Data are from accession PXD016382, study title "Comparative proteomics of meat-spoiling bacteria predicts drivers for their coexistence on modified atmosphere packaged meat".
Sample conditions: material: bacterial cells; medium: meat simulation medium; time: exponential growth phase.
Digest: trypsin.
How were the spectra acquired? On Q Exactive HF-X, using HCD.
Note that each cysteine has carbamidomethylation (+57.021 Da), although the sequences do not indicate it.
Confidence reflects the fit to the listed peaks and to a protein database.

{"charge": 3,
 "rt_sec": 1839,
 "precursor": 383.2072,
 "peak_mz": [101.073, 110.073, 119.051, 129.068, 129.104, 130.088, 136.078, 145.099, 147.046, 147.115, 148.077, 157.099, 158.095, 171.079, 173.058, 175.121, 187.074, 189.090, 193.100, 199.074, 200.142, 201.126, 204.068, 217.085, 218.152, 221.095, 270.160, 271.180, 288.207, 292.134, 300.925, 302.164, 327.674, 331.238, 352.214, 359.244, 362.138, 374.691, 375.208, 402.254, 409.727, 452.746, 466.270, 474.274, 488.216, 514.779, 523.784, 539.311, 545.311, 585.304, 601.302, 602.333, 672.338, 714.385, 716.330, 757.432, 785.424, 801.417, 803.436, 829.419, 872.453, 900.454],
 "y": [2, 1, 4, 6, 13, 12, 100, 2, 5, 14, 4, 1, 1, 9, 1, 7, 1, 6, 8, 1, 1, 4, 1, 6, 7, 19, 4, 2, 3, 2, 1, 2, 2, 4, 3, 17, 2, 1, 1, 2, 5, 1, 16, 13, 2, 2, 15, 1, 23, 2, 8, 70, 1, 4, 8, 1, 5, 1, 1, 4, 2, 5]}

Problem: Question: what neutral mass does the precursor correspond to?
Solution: The expression (m/z − 1.00728) × 3 evaluates to 1146.600 Da.

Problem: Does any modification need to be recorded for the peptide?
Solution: No, none.

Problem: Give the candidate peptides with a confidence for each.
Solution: TDLDRTDLAK
Estimated probability: 0.99

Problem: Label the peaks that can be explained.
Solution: 147.115 (y1), 218.152 (y2), 331.238 (y3), 352.214 (y6++), 409.727 (y7++), 466.270 (y8++), 523.784 (y9++), 217.085 (b2), 601.302 (b5), 129.104 (y1-H2O), 130.088 (y1-NH3), 200.142 (y2-H2O), 201.126 (y2-NH3), 801.417 (y7-NH3), 514.779 (y9-H2O++), 199.074 (b2-H2O), 189.090 (a2), 488.216 (int. DRTD)

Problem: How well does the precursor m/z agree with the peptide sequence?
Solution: Taking 383.2033 as the calculated m/z, the error equals +10.2 ppm.

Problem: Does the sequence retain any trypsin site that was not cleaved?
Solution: missed=1; after R5.

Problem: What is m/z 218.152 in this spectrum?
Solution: It is y2 at m/z 218.152: the last 2 residues (AK), charge 1+.

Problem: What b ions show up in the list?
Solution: b2 and b5.